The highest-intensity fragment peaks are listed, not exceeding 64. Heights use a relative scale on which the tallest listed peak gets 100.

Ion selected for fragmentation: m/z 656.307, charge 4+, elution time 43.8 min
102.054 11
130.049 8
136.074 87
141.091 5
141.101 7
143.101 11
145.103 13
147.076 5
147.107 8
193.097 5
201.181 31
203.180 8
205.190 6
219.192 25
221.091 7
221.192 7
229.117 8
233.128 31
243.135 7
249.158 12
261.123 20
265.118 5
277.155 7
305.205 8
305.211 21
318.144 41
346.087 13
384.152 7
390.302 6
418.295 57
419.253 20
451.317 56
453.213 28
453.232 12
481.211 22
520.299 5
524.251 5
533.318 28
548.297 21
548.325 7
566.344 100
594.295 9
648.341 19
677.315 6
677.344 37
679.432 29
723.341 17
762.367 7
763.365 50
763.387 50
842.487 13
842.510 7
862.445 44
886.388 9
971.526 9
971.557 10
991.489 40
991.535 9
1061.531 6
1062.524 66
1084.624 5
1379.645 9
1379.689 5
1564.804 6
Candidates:
#1 [iTRAQ8plex]-NEELAANYLLDHMHEFDEQ, probability 0.60
Ions assigned:
mz,ion
102.054,E immonium
130.049,y1-NH3
136.074,Y immonium
147.076,y1
305.211,cleaved tag
419.253,b1
520.299,a2
548.297,b2
677.344,b3

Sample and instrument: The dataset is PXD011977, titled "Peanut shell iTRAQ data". Sample source (organism): Arachis hypogaea. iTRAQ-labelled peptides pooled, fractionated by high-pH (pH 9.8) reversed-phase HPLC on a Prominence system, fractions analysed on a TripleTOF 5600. Experimental condition: run type: fraction series; material: shell; extract: high-pH reversed-phase peptide fraction; itraq channels: mixed treatment conditions. Protein digestion was performed with trypsin. The measurements were made on TripleTOF 5600.